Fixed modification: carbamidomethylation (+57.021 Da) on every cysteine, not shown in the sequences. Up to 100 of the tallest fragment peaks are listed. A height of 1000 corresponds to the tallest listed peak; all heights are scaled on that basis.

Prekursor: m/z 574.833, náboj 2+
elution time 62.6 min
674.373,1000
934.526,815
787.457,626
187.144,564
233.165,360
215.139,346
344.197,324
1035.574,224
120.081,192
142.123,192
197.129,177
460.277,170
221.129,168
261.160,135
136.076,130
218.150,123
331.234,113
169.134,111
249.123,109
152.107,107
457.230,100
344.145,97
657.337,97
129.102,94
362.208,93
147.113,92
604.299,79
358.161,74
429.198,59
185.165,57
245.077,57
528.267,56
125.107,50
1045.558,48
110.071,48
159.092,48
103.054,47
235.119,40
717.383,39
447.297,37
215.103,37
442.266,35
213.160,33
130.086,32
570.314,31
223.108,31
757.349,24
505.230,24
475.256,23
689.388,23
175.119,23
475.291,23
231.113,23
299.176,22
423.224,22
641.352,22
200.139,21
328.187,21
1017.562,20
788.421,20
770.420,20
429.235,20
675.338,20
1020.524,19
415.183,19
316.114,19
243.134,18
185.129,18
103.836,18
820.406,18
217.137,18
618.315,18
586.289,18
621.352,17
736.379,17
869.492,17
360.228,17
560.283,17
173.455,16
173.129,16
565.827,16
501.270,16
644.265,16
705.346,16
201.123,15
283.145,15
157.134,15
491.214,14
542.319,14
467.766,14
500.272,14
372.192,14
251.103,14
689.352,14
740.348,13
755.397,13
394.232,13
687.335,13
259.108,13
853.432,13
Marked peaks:
674.373,y6
934.526,y8
787.457,y7
187.144,a2
233.165,int FI-CO
215.139,b2
344.197,b3-H2O
1035.574,y9
120.081,F immonium
197.129,b2-H2O
460.277,y4
221.129,int TF-CO
261.160,int FI
218.150,y2
331.234,y3
249.123,int TF
457.230,int IVDE
344.145,int VDE
129.102,y1-H2O
362.208,b3
147.113,y1
358.161,int DEL
429.198,int DELA
185.165,int IV-CO
245.077,int DE
447.297,a4
215.103,int VD
442.266,y4-H2O
213.160,int IV
130.086,y1-NH3
475.256,int FIVD
689.388,b6
475.291,b4
231.113,int TF-H2O
200.139,y2-H2O
328.187,int IVD
1017.562,y9-H2O
243.134,int EL
185.129,int LA
360.228,int FIV
565.827,prec-H2O²⁺
201.123,y2-NH3
157.134,int LA-CO
467.766,y8²⁺
394.232,y7²⁺
Top candidate: LTFIVDELAK (0.99)
Mods: none | Calculated monoisotopic mass: 1147.6489 Da | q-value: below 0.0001 | Source protein: Trigger factor (tig, A0AA86APX4) | Location: 363-372 | Measured neutral mass: 1147.651 Da | Residues the ladder does not order: V5-D6

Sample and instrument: The study's record names Sulfurospirillum multivorans and Sulfurospirillum cavolei NBRC 109482. Conditions of this sample: material: cells; extract: crude extract, short SDS gel cleanup. Cleavage enzyme: trypsin. Note that the data were acquired on Orbitrap Fusion with HCD fragmentation.